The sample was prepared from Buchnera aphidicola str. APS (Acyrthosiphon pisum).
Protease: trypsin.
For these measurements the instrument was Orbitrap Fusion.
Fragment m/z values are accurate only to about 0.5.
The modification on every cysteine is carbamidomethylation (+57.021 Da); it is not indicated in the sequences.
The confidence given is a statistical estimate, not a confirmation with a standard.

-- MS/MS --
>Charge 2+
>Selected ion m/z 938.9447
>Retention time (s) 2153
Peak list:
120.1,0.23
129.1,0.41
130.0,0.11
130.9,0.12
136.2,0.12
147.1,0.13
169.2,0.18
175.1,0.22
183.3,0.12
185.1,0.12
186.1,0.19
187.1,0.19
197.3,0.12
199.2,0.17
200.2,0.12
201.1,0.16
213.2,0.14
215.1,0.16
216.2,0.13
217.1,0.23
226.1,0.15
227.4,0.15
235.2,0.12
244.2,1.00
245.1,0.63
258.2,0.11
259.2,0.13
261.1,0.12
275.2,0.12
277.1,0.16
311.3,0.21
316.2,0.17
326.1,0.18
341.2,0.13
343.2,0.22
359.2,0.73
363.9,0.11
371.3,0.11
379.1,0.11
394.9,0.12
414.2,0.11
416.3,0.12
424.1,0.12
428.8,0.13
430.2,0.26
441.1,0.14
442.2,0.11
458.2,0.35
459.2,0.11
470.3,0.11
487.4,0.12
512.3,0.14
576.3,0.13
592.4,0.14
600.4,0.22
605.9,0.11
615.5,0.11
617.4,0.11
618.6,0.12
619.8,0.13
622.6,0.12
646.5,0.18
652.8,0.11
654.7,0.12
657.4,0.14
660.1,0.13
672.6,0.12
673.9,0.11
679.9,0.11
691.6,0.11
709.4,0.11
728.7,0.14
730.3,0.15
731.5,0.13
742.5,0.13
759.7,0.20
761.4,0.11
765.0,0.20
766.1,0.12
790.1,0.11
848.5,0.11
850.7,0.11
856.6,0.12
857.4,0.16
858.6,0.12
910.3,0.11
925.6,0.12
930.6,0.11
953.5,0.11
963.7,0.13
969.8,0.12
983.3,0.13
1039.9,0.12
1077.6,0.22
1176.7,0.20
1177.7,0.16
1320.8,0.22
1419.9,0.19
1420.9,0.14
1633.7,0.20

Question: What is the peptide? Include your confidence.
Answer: {"DENVVDAEFEEIKDPK": 0.99}

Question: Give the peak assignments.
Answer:
147.1	y1+ +K
244.2	y2+ +P
359.2	y3+ +D
487.4	y4+ +K
600.4	y5+ +I
1320.8	y11+
458.2	b4+
1633.7	b14+
129.1	y1-H2O+
470.3	y4-NH3+
441.1	b4-NH3+
217.1	a2+
430.2	a4+
341.2	y3-H2O+ or b3-H2O+
120.1	Imm-F
459.2	b4+ isotope